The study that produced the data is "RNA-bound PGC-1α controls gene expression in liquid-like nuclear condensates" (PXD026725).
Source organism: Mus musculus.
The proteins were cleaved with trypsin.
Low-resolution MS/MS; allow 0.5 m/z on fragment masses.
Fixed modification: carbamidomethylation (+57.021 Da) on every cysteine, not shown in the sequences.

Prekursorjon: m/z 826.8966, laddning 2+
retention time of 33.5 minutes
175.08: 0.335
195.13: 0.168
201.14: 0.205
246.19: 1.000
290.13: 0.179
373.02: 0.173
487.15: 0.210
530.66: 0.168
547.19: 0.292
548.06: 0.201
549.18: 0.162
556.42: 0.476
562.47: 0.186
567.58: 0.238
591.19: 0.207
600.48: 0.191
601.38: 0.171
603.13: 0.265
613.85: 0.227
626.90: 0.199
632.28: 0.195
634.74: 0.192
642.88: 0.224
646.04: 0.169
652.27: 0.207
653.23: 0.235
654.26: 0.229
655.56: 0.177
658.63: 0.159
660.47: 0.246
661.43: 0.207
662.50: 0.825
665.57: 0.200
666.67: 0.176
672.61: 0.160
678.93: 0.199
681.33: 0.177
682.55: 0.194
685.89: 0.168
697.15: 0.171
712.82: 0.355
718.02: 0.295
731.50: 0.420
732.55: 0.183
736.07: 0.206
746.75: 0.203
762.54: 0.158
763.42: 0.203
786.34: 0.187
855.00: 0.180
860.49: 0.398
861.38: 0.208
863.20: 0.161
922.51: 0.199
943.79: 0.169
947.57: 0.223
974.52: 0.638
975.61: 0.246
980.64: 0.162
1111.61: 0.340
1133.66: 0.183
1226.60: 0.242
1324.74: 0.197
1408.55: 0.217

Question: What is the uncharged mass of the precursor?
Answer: 1651.779 Da, i.e. (m/z − 1.00728) × 2.

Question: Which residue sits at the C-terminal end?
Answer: R (arginine).

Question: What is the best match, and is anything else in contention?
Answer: LSEPDHNEALSVDAR
Match confidence: very high, 99%

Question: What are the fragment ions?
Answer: 175.08 [y1], 246.19 [y2], 547.19 [y5], 660.47 [y6], 731.50 [y7], 860.49 [y8], 974.52 [y9], 1111.61 [y10], 556.42 [y10²⁺], 1226.60 [y11], 613.85 [y11²⁺], 662.50 [y12²⁺], 201.14 [b2], 922.51 [b8], 732.55 [y7 13C], 861.38 [y8 13C], 975.61 [y9 13C]

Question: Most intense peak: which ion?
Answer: What appears at m/z 246.19 is y2, namely the last 2 residues (AR), charge 1+.

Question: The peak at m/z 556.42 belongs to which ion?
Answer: The ion at m/z 556.42 is y10²⁺, corresponding to the last 10 residues (HNEALSVDAR), charge 2+.

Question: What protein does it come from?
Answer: DNA topoisomerase 3-beta-1 (Top3b, Q9Z321), residues 167 to 181.